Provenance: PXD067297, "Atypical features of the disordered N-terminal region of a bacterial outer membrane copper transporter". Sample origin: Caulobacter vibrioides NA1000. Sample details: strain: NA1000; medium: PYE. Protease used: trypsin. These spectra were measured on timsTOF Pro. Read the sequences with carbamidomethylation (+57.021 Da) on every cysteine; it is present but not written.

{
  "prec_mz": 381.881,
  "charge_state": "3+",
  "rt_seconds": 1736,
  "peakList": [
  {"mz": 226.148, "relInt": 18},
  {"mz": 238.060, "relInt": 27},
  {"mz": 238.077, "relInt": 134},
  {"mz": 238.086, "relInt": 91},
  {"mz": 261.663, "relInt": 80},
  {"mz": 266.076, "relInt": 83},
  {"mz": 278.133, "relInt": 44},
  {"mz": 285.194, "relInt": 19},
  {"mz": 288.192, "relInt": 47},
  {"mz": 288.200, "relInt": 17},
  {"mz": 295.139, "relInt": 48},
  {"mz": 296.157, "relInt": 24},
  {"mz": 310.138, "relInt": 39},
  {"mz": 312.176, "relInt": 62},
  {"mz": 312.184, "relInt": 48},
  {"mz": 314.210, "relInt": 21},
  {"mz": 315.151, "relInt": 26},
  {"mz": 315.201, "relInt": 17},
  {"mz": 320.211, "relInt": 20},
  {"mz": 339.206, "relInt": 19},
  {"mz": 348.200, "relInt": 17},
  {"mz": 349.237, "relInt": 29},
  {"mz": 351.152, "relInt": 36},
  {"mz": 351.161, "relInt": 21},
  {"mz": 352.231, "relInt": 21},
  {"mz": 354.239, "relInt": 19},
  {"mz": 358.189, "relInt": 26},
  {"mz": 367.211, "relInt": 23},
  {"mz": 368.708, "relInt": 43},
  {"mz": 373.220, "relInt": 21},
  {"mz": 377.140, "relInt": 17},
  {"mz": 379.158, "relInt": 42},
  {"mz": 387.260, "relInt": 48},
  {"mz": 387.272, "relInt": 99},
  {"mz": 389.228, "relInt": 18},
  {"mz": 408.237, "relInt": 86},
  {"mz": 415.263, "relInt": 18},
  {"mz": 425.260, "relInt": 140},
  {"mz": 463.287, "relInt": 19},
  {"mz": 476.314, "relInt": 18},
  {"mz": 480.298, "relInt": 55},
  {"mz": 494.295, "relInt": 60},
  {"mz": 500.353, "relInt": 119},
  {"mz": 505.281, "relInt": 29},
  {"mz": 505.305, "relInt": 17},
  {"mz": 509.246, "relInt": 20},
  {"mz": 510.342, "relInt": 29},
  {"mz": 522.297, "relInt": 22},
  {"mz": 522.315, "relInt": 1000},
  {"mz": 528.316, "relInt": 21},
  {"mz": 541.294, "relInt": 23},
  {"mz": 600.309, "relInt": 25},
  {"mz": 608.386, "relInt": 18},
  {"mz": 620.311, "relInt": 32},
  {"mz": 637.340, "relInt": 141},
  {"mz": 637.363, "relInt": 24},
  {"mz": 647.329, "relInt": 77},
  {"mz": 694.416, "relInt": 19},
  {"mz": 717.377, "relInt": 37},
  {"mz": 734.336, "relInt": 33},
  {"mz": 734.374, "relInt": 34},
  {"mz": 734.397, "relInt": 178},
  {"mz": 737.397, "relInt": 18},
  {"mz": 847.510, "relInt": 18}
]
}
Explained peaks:
ion	m/z
y4++	261.663
internal-PDP	310.138
y2	312.176
internal-PLH	348.200
y3-NH3	408.237
y3	425.260
y4-NH3	505.281
y4	522.315
y5-NH3	620.311
y5	637.340
y6-NH3	717.377
y6	734.397
What it could be: {"AGAPLPDPLHR": "very high"}
Modified residues: none | Molecular formula: C51H82N16O14 | Calculated mass: 1142.6196 Da | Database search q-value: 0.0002 | Protein: Peptide methionine sulfoxide reductase MsrB (msrB, B8GY23) | Position in protein: 144-154 | Taxon: Caulobacter vibrioides | Observed mass: 1142.621 Da